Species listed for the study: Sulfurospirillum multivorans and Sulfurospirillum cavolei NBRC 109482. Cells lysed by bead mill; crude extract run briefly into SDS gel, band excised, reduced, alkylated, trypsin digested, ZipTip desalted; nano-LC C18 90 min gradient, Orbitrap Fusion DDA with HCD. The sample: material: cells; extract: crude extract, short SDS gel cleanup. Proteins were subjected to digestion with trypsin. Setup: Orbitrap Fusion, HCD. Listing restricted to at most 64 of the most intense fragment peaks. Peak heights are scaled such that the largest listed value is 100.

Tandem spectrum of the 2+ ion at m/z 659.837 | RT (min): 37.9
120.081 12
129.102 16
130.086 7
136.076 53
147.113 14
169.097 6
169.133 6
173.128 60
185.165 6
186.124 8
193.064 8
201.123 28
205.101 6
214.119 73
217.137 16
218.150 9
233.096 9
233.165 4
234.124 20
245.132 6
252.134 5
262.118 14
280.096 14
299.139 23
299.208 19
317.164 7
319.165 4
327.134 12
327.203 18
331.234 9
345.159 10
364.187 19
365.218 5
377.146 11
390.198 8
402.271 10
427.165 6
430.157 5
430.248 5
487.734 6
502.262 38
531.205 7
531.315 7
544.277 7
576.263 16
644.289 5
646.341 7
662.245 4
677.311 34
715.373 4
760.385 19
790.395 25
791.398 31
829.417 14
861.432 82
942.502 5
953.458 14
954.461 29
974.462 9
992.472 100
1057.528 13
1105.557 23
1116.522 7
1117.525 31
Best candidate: GGVIMTNDEALAK
Reliability: very high, 99%
Mods: none
Explained intensity: 43%
Bond coverage: 10 of 12
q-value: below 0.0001
Precursor neutral mass: 1317.659 Da
Order taken from the database: G1-V3
Peak identities: 129.102 = y1-H2O, 130.086 = y1-NH3, 147.113 = y1, 186.124 = a3, 201.123 = y2-NH3, 214.119 = b3, 218.150 = y2, 299.208 = a4, 327.203 = b4, 331.234 = y3, 402.271 = y4, 430.157 = int. NDEA, 487.734 = y9-H2O 2+, 531.315 = y5, 544.277 = y10-H2O 2+, 646.341 = y6, 760.385 = y7, 861.432 = y8, 974.462 = y9-H2O, 992.472 = y9, 1105.557 = y10